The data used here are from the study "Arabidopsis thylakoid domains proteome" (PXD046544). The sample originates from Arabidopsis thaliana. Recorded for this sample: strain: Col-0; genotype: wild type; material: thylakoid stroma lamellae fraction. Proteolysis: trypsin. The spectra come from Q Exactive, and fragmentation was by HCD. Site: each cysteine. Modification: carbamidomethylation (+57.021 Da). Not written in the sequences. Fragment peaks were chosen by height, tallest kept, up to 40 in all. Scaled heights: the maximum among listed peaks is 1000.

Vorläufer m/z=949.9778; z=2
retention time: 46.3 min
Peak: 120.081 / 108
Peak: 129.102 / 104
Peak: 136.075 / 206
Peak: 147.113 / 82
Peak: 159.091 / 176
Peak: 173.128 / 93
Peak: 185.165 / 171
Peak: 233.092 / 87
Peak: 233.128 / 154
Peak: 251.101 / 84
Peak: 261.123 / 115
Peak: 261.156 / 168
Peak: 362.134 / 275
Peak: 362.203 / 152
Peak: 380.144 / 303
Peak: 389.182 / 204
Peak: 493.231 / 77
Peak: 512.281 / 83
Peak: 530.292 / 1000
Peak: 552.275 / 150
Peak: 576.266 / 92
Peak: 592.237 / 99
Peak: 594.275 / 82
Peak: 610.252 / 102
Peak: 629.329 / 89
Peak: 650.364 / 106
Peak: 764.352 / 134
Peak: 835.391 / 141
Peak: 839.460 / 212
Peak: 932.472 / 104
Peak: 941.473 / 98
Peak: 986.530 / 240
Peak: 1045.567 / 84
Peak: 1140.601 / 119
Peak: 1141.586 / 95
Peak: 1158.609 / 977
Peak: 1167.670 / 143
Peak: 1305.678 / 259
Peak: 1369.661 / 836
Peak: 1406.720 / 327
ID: YSEITFPILAPDPATNK, carrying a sodium ion in place of a proton (+21.982 Da) at an undetermined site
Assignment confidence: 0.90
Peaks accounted for: y5 at 530.29, y11 at 1158.61, b12 at 1369.66, y13 at 1406.72, b3 at 380.14, b3-H2O at 362.13, y12 at 1305.68, Imm-Y at 136.08, y2 at 261.16, y3 at 362.20, y8 at 835.39, y7 at 764.35, y11-H2O at 1140.60, Imm-F at 120.08, y1-H2O at 129.10, y11-NH3 at 1141.59, b5-H2O at 576.27, int PILAPD[Cation:Na] at 629.33, b2-H2O at 233.09, b2 at 251.10, y5-H2O at 512.28, y1 at 147.11, b5 at 594.28, b4 at 493.23